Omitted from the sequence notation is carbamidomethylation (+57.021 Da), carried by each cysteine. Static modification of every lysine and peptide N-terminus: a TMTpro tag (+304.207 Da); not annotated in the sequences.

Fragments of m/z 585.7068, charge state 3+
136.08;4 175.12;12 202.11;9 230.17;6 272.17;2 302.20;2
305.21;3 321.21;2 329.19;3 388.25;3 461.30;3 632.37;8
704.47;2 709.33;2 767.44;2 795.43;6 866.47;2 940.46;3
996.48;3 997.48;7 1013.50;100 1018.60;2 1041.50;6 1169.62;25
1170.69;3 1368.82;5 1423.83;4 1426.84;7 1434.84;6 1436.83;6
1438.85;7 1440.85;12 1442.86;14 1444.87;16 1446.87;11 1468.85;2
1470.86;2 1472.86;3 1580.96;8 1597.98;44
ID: KGQEKPR
Est. probability: 90%
Modifications: only the fixed ones
Theoretical neutral mass: 1754.0984 Da
Explained intensity: 6%
Bond coverage: 4 of 6
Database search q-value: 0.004
Protein: Aspartate--tRNA ligase, cytoplasmic (Dars1, Q922B2)
Protein's organism: Mus musculus
Stretches of unproven order: G2-E4
Peaks accounted for:
| m/z | ion |
|---|---|
| 175.12 | y1 |
| 272.17 | y2 |
| 704.47 | y3 |
| 1018.60 | y6 |
| 305.21 | whole tag |

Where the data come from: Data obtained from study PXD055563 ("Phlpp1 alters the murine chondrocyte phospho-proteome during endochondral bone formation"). Origin (species): Mus musculus. Sample details: material: chondrocytes; extract: total protein (unenriched); fraction: 04. Protein digestion was performed with trypsin. Spectrometer: Orbitrap Fusion Lumos.